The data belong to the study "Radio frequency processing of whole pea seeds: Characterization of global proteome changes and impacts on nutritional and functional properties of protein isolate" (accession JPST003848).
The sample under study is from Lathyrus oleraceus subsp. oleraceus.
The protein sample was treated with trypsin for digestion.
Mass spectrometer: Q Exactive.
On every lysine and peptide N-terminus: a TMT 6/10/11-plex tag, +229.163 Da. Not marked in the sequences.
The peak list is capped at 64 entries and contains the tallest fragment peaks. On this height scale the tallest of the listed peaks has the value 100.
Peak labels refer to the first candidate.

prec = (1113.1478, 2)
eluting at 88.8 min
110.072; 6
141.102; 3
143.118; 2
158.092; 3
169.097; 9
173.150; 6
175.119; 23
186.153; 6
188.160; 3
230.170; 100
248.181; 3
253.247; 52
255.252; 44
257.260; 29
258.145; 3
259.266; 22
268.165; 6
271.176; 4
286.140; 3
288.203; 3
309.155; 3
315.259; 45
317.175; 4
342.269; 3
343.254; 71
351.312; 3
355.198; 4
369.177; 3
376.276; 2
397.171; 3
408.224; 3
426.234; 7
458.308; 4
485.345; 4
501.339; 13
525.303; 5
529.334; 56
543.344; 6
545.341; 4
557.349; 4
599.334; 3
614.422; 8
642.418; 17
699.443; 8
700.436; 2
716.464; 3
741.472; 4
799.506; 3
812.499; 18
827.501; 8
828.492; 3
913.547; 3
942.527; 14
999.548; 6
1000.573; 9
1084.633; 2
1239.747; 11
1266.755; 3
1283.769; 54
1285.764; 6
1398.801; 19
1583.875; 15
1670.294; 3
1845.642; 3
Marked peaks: 141.102 is int PA-CO, 158.092 is y1-NH3, 169.097 is int PA, 175.119 is y1, 230.170 is whole tag, 258.145 is int AVS, 268.165 is int PAV, 271.176 is y2-NH3, 286.140 is int N(deam)GL, 288.203 is y2, 315.259 is a1, 343.254 is b1, 355.198 is int PAVS, 426.234 is int PAVSA, 458.308 is y4, 501.339 is a2, 525.303 is int PAVSAV, 529.334 is b2, 545.341 is y5, 614.422 is a3, 642.418 is b3, 699.443 is b4, 799.506 is a5, 812.499 is y8, 827.501 is b5, 913.547 is y9, 942.527 is b6, 999.548 is b7, 1000.573 is y10, 1283.769 is y13, 1398.801 is y14, 1583.875 is y16
Proposed sequence: IWIGQN(deam)GLLSTPAVSAVIR
Conf.: almost certain
Mods: deamidation on N6; Chemical formula: C99[13C]4H170N25[15N]O28; Theoretical neutral mass: 2224.2782 Da; Precursor mass error: +1.3 ppm; Bonds covered: 14 of 18; Measured neutral mass: 2224.281 Da